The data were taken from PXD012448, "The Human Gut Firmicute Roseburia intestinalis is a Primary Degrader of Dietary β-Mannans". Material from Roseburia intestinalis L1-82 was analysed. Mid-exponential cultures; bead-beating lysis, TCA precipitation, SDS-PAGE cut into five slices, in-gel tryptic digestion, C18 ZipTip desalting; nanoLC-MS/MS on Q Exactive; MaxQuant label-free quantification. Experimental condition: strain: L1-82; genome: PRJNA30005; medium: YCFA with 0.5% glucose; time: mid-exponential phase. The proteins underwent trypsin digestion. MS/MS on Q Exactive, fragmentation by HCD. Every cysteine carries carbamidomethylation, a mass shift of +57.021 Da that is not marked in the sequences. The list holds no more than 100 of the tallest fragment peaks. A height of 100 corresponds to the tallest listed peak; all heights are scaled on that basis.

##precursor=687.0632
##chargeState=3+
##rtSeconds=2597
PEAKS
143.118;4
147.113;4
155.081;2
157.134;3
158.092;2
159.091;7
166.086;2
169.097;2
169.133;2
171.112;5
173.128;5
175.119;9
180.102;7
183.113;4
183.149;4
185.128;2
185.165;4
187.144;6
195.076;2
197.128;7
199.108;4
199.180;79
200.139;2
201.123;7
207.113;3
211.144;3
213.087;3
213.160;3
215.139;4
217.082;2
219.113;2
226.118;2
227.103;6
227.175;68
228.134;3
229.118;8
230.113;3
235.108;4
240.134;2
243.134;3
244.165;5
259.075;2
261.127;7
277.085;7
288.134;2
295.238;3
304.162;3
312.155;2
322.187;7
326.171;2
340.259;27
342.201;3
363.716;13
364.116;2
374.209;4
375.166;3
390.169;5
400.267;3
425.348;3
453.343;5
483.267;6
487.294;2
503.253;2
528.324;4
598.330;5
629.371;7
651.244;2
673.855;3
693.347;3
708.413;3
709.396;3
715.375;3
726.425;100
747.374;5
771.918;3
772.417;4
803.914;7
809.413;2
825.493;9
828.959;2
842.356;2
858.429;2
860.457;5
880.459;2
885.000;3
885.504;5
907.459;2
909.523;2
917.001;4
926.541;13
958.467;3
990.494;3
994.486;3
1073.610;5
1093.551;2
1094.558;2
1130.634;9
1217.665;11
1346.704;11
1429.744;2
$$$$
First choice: IILLLM(ox)ESGFTVPTQRPK
Confidence in the match: high, 99%
Modified residues: oxidation on M6; Chemical formula: C94H159N23O26S; Calculated monoisotopic mass: 2058.1547 Da; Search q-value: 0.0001; From protein: Histidine--tRNA ligase (hisS, C7G6Y8); Residues: 338-355; Organism: Roseburia intestinalis; Neutral mass: 2058.168 Da
Matched peaks: 147.113 [y1]; 169.133 [int(VP-CO)]; 171.112 [int(PT-CO)]; 173.128 [int(TV-CO)]; 183.113 [int(TV-H2O)]; 197.128 [int(VP)]; 199.108 [int(PT)]; 199.180 [a2]; 201.123 [int(TV)]; 217.082 [int(ES)]; 227.175 [b2]; 230.113 [int(TQ)]; 244.165 [y2]; 259.075 [int(M(ox)E-H2O)]; 261.127 [int(LM(ox))]; 277.085 [int(M(ox)E)]; 340.259 [b3]; 363.716 [y6++]; 364.116 [int(M(ox)ES)]; 374.209 [int(LLM(ox))]; 390.169 [int(LM(ox)E)]; 400.267 [y3]; 425.348 [a4]; 453.343 [b4]; 483.267 [int(PTQR)]; 487.294 [int(LLLM(ox))]; 503.253 [int(LLM(ox)E)]; 528.324 [y4]; 629.371 [y5]; 673.855 [y12++]; 708.413 [y6-H2O]; 709.396 [y6-NH3]; 715.375 [y13-CH4SO++]; 726.425 [y6]; 747.374 [y13++]; 771.918 [y14-CH4SO++]; 772.417 [y14-CH4SO++ isotope]; 803.914 [y14++]; 825.493 [y7]; 860.457 [y15++]; 885.000 [y16-CH4SO++]; 885.504 [y16-CH4SO++ isotope]; 909.523 [y8-NH3]; 917.001 [y16++]; 926.541 [y8]; 1073.610 [y9]; 1130.634 [y10]; 1217.665 [y11]; 1346.704 [y12]; 1429.744 [y13-CH4SO]